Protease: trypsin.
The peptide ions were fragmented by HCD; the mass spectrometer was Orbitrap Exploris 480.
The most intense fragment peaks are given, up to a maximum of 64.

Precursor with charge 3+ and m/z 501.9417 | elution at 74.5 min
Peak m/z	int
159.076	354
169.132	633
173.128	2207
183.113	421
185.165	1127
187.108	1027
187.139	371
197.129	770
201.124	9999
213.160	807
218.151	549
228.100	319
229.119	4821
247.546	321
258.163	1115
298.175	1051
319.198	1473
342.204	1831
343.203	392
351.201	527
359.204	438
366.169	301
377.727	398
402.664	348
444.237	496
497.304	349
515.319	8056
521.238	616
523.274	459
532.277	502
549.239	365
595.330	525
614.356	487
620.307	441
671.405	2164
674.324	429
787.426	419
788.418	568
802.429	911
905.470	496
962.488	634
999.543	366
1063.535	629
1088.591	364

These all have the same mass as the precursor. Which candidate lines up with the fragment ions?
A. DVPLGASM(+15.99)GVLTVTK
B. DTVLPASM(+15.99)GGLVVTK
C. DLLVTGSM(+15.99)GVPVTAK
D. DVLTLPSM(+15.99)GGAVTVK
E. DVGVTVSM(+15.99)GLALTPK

Option: C; peptide: DLLVTGSM(+15.99)GVPVTAK. Matched b and y fragment ions: 0 for A, 0 for B, 11 for C, 1 for D and 0 for E.

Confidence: 0.99
What each peak is:
y2: 218.151
y3: 319.198
y5: 515.319
y5(2+): 258.163
y7: 671.405
y9: 905.470
y10: 962.488
y11: 1063.535
y11(2+): 532.277
b2: 229.119
b3: 342.204
y5-H2O: 497.304
y9-H2O(2+): 444.237
y11-CH4SO: 999.543
y11-H2O(2+): 523.274
a2: 201.124
TG internal: 159.076
VP-CO internal: 169.132
LV-CO internal: 185.165
VP internal: 197.129
LV internal: 213.160
PVT internal: 298.175